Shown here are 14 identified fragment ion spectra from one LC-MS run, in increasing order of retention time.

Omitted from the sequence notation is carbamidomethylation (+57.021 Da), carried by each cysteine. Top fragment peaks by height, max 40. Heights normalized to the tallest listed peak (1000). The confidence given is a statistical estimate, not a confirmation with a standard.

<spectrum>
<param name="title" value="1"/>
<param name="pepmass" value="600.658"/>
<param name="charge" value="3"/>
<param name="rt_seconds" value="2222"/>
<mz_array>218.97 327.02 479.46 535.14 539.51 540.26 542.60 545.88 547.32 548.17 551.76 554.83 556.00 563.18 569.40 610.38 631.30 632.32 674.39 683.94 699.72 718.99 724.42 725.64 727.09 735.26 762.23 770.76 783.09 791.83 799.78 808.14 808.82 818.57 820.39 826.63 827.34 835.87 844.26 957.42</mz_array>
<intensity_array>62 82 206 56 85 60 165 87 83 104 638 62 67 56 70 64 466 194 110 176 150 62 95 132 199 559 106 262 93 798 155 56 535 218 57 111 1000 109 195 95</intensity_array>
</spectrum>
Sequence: LAAQRALKQKQESEAE
P(correct): 99%
From protein: Eukaryotic translation initiation factor 3 subunit A (tif32, O74760); Observed mass: 1798.952 Da; Order not shown by the fragments: A3-R5, A6-L7, K8-Q9, Q11-S13
Fragment matches: 218.97 -> y2, 540.26 -> b5, 545.88 -> b10-H2O(2+) or b15-H2O(3+), 551.76 -> b15(3+), 554.83 -> b10(2+), 563.18 -> y15(3+), 631.30 -> y11(2+), 674.39 -> b12-H2O(2+) or y6-H2O, 724.42 -> b7, 727.09 -> b13(2+), 791.83 -> b14(2+), 808.82 -> y14(2+), 820.39 -> y7, 827.34 -> b15(2+), 844.26 -> y15(2+)

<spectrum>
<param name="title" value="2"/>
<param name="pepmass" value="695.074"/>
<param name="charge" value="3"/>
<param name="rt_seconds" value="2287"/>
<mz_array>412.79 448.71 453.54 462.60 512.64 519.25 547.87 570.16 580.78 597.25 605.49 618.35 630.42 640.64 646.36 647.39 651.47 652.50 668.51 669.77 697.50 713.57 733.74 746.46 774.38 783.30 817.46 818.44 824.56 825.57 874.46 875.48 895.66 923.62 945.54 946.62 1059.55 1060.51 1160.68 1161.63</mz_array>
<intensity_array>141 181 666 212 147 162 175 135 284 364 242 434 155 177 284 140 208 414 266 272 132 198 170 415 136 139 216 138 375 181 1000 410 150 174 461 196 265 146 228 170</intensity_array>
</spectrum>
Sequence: KARALGVKVTNAGAKVRSQE
P(correct): 99%
Observed mass: 2082.200 Da; Order not shown by the fragments: A2-G6, V7-K8, R17-E20
Fragment matches: 412.79 -> b8(2+), 519.25 -> y4, 570.16 -> b11(2+), 580.78 -> y11(2+), 597.25 -> b6, 605.49 -> b12(2+), 618.35 -> y5, 630.42 -> y12(2+), 652.50 -> y19(3+), 668.51 -> a7, 669.77 -> b14(2+), 733.74 -> b15(2+), 746.46 -> y6, 783.30 -> b16(2+), 817.46 -> y7, 818.44 -> y7 13C, 824.56 -> b8, 825.57 -> b8 13C, 874.46 -> y8, 875.48 -> y8 13C, 895.66 -> a9 or b18-H2O(2+), 923.62 -> b9, 945.54 -> y9, 946.62 -> y9 13C, 1059.55 -> y10, 1060.51 -> y10 13C, 1160.68 -> y11, 1161.63 -> y11 13C

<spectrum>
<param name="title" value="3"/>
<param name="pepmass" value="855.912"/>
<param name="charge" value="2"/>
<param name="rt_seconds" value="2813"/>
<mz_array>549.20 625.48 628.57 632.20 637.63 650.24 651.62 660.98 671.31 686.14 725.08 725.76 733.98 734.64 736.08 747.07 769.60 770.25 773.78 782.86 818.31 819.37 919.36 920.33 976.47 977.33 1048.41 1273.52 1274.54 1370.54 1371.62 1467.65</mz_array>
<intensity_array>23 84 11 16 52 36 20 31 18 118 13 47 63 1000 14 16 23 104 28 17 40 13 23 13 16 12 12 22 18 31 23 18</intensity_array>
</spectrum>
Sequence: TAAPPPQETPTKSADAE
P(correct): 98%
From protein: Eukaryotic peptide chain release factor GTP-binding subunit (sup35, O74718); Observed mass: 1709.809 Da; Order not shown by the fragments: T1-A2, P6-E8, P10-E17
Fragment matches: 686.14 -> y13(2+), 734.64 -> y14(2+), 770.25 -> y15(2+), 818.31 -> y8, 819.37 -> y8 13C, 919.36 -> y9, 920.33 -> y9 13C, 1273.52 -> y12, 1274.54 -> y12 13C, 1370.54 -> y13, 1371.62 -> y13 13C

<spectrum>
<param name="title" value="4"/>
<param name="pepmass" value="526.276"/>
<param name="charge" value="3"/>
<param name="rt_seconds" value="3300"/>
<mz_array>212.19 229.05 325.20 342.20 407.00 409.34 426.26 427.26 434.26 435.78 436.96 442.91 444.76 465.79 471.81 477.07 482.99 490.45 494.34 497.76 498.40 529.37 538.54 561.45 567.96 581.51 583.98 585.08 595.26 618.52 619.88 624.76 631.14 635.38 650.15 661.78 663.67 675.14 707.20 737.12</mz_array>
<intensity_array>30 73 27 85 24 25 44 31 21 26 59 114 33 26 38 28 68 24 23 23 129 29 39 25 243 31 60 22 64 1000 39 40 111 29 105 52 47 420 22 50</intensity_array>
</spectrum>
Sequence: NNITVACRTLSKAE
P(correct): 90%
From protein: Saccharopine dehydrogenase [NADP(+), L-glutamate-forming] (lys9, O59711); Observed mass: 1575.806 Da; Order not shown by the fragments: V5-L10, S11-E14
Fragment matches: 229.05 -> b2, 342.20 -> b3, 434.26 -> y4, 442.91 -> b4, 567.96 -> y10(2+), 595.26 -> b6-H2O, 618.52 -> y11(2+), 631.14 -> y6-NH3, 675.14 -> y12(2+)

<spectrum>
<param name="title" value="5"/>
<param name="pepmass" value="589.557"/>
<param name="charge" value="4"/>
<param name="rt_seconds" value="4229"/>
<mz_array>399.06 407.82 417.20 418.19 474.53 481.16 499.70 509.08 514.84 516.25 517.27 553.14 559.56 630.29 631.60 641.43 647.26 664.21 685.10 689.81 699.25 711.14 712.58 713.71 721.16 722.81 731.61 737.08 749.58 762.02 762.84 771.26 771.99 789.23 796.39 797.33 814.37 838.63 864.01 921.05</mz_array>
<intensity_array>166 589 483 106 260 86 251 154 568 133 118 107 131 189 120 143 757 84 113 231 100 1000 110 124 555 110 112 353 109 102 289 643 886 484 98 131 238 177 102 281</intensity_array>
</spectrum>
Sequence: KTWTASSLNSHNLTPSNVIRE
P(correct): 99%
From protein: Eukaryotic translation initiation factor 3 subunit H (eif3h, Q9UT48); Observed mass: 2354.199 Da; Order not shown by the fragments: K1-N12, P15-S16, I19-E21
Fragment matches: 407.82 -> y7(2+), 417.20 -> y3, 418.19 -> y3 13C, 514.84 -> y9(2+) or b14(3+), 516.25 -> y4, 630.29 -> y5, 664.21 -> b12(2+), 721.16 -> b13(2+), 771.26 -> b14(2+), 796.39 -> y7-H2O, 797.33 -> y14(2+) or y7-NH3, 814.37 -> y7

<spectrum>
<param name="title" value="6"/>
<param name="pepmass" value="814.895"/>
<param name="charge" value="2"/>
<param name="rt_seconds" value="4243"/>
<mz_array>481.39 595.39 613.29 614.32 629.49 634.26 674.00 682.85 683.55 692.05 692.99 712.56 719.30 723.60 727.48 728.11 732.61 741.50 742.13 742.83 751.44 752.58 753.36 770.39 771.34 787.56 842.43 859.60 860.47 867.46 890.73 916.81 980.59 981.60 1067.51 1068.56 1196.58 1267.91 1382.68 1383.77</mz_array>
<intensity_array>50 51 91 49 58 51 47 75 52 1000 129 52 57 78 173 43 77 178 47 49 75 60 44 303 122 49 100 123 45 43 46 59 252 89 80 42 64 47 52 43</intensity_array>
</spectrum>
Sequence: (pyro)-QLKKCEPLSEADVE
P(correct): 99%
From protein: Major serine/threonine-protein phosphatase PP2A-2 catalytic subunit (ppa2, P23636); Observed mass: 1627.775 Da; Order not shown by the fragments: Q1-K4, C5-E6, A11-D12
Fragment matches: 481.39 -> b4, 613.29 -> a5, 692.05 -> b12(2+), 741.50 -> b13(2+), 770.39 -> b6, 771.34 -> b6 13C, 859.60 -> y8, 860.47 -> y8 13C, 867.46 -> b7, 980.59 -> b8, 981.60 -> b8 13C, 1067.51 -> b9, 1068.56 -> b9 13C, 1196.58 -> b10, 1382.68 -> b12, 1383.77 -> b12 13C

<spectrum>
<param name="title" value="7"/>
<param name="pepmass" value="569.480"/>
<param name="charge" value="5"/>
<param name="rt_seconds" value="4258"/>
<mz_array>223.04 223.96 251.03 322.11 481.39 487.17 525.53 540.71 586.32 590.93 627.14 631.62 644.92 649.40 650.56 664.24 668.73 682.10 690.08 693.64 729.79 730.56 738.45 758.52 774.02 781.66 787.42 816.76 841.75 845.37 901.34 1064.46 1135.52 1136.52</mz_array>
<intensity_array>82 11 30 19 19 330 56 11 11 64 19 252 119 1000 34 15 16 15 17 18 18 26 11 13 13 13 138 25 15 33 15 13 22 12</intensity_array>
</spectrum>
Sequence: SYAYSLRNSLDDPNLKDKVDASDKE
P(correct): 90%
Observed mass: 2842.364 Da; Order not shown by the fragments: S1-Y2, A3-L10, P13-E25
Fragment matches: 223.04 -> a2, 251.03 -> b2, 487.17 -> y13(3+), 525.53 -> y14(3+), 787.42 -> y14(2+) or y21(3+), 845.37 -> y15(2+)

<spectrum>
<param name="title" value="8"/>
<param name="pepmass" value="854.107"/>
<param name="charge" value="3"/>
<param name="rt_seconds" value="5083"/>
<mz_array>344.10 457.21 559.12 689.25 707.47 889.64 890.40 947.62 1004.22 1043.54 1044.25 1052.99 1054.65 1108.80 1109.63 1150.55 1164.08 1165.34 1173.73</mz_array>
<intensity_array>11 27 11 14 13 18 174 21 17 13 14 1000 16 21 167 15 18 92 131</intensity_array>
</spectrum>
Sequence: SKQIPIDGIVCSPMRRTLQTME
P(correct): 90%
From protein: Probable phosphatase SPAC5H10.03 (SPAC5H10.03, Q09676); Observed mass: 2559.299 Da; Order not shown by the fragments: S1-Q3, P5-I6, G8-P13, M14-E22
Fragment matches: 344.10 -> b3, 457.21 -> b4, 890.40 -> y15(2+), 947.62 -> y16(2+), 1052.99 -> y18(2+), 1108.80 -> y19(2+), 1165.34 -> y9

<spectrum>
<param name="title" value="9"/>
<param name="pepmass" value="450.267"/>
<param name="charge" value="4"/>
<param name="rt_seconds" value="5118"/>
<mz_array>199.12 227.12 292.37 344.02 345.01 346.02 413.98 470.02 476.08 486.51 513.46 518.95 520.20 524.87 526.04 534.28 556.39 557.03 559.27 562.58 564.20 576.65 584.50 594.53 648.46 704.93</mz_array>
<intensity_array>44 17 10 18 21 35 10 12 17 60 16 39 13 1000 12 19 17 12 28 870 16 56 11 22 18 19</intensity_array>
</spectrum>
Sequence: LLDRLALRSLIEKEE
P(correct): 99%
From protein: Glycylpeptide N-tetradecanoyltransferase (nmt1, O43010); Observed mass: 1797.039 Da; Order not shown by the fragments: R4-A6, L7-L10, I11-E15
Fragment matches: 199.12 -> a2, 486.51 -> y12(3+), 524.87 -> y13(3+), 559.27 -> y9(2+), 562.58 -> y14(3+), 576.65 -> b10(2+)

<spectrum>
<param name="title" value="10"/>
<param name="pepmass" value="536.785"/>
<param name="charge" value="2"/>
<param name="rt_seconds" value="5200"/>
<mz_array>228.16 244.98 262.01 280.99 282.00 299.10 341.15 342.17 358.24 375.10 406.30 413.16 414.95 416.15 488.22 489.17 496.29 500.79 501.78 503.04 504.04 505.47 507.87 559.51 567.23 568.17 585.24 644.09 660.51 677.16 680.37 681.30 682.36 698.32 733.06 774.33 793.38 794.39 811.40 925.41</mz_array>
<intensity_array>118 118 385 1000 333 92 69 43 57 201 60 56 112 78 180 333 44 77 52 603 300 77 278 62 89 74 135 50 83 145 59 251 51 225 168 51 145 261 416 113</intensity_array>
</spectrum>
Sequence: NALNTALINE
P(correct): 99%
From protein: Poly(A) polymerase pla1 (pla1, Q10295); Observed mass: 1071.555 Da; Order not shown by the fragments: N1-L3, T5-A6
Fragment matches: 244.98 -> y2-NH3, 262.01 -> y2, 299.10 -> b3, 358.24 -> y3-NH3, 375.10 -> y3, 413.16 -> b4, 488.22 -> y4, 496.29 -> b5-H2O, 567.23 -> b6-H2O, 585.24 -> b6, 680.37 -> b7-H2O, 681.30 -> b7-NH3, 682.36 -> b7-NH3 13C, 698.32 -> b7, 774.33 -> y7, 793.38 -> b8-H2O, 794.39 -> b8-NH3, 811.40 -> b8, 925.41 -> b9

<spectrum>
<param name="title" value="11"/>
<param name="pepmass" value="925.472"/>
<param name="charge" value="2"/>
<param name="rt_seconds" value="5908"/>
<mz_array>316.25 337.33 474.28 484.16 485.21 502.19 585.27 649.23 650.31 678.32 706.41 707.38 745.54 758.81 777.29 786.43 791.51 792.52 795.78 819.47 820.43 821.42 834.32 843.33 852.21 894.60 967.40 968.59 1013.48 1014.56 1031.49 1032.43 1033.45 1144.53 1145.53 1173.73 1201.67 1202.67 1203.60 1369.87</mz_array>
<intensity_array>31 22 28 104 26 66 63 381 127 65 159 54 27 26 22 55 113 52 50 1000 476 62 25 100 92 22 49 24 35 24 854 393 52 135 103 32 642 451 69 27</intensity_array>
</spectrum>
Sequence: SYRLSVIPDGIPAM(ox)SVE
P(correct): 99%
From protein: Probable transketolase (SPBC2G5.05, Q9URM2); Observed mass: 1848.929 Da; Order not shown by the fragments: S1-V6, P8-I11, P12-A13, M14-V16
Fragment matches: 316.25 -> y3-H2O, 502.19 -> b4-H2O, 649.23 -> y6, 650.31 -> y6 13C, 678.32 -> a6, 706.41 -> b6, 707.38 -> b6 13C, 791.51 -> a7, 819.47 -> b7 or y8, 852.21 -> b16(2+), 1031.49 -> y10, 1032.43 -> y10 13C, 1144.53 -> y11, 1145.53 -> y11 13C, 1173.73 -> a11, 1201.67 -> b11, 1202.67 -> b11 13C, 1369.87 -> b13

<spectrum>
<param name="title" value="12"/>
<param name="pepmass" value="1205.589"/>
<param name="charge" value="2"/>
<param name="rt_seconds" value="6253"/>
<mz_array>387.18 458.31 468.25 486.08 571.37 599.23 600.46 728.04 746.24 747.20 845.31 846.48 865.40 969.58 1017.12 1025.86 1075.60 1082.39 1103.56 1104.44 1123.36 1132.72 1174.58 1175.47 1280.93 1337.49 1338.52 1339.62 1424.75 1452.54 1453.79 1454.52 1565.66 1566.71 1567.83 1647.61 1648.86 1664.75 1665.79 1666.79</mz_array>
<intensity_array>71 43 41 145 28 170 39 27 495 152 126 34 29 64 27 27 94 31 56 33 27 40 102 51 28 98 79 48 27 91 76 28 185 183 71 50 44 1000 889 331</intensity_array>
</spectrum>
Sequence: LQRGLNNCFAYDIVPSSDVIE
P(correct): 90%
From protein: Cytochrome c oxidase subunit 6, mitochondrial (cox6, Q9UTF6); Observed mass: 2409.163 Da; Order not shown by the fragments: L1-C8, P15-D18, V19-E21
Fragment matches: 746.24 -> y7, 747.20 -> y7 13C, 845.31 -> y8, 846.48 -> y8 13C, 1025.86 -> b18(2+), 1075.60 -> b19(2+) or a9, 1103.56 -> b9, 1104.44 -> b9 13C, 1174.58 -> b10, 1175.47 -> b10 13C, 1337.49 -> b11, 1338.52 -> b11 13C, 1452.54 -> b12, 1454.52 -> y13, 1565.66 -> b13, 1566.71 -> b13 13C, 1647.61 -> b14-NH3, 1664.75 -> b14, 1665.79 -> b14 13C

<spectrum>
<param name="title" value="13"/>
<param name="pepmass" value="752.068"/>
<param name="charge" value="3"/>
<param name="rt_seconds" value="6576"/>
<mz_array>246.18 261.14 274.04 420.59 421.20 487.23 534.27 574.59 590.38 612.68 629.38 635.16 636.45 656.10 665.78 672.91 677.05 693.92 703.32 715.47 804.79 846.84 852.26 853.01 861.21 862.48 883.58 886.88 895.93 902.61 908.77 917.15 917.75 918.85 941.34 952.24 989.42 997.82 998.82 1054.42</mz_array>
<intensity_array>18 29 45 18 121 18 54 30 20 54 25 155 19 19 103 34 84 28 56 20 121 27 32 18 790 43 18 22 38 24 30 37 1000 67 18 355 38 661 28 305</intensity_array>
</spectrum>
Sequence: NKLILGNDIHFSPTGLICLE
P(correct): 90%
From protein: Probable low-specificity L-threonine aldolase (gly1, O13940); Observed mass: 2253.182 Da; Order not shown by the fragments: N1-D8, I9-F11, P13-G15
Fragment matches: 261.14 -> y2, 421.20 -> y3, 534.27 -> y4, 629.38 -> y5-H2O, 665.78 -> b18(3+), 677.05 -> b12(2+), 693.92 -> y12(2+), 804.79 -> b15(2+), 861.21 -> b16(2+), 902.61 -> y8, 917.75 -> b17(2+), 989.42 -> y9, 997.82 -> b18(2+), 1054.42 -> b19(2+)

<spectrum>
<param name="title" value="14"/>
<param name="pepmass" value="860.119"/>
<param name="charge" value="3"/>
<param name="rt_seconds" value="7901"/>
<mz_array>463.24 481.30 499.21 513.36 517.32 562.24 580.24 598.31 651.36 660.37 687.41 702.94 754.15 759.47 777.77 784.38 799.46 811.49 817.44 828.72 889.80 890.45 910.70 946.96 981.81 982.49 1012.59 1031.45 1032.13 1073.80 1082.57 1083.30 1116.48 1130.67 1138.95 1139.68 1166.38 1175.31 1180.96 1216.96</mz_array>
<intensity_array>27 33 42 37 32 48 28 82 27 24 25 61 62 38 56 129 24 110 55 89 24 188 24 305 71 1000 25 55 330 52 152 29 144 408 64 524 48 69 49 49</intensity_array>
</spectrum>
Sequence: (ac)-STANTVAIVIYSTYGHVVKLAEAE
P(correct): 99%
From protein: P25 protein (obr1, P30821); Observed mass: 2577.335 Da; Order not shown by the fragments: S1-N4, V9-I10, Y11-V17, K19-A21, E22-E24
Fragment matches: 499.21 -> b5-H2O, 517.32 -> b5, 598.31 -> b6-H2O, 660.37 -> y6, 687.41 -> b7, 759.47 -> y7, 784.38 -> y14(2+), 811.49 -> b23(3+) or y23-H2O(3+), 890.45 -> y16(2+), 910.70 -> b17(2+), 946.96 -> y17(2+), 982.49 -> y18(2+), 1012.59 -> b10, 1082.57 -> y20(2+), 1116.48 -> b21(2+)

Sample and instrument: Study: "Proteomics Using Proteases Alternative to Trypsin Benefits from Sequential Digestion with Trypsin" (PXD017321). Sample: Schizosaccharomyces pombe OY26. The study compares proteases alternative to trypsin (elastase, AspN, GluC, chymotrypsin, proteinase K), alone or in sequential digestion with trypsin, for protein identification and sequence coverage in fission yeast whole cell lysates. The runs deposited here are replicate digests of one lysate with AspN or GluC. Conditions of this sample: strain: oy26; material: whole cell lysate; extract: in-gel digest with GluC. Peptides were produced with Glu-C as the protease. Mass spectrometer: LTQ Orbitrap Elite. Fragmentation method: CID. Expect fragment mass errors of up to 0.5 m/z.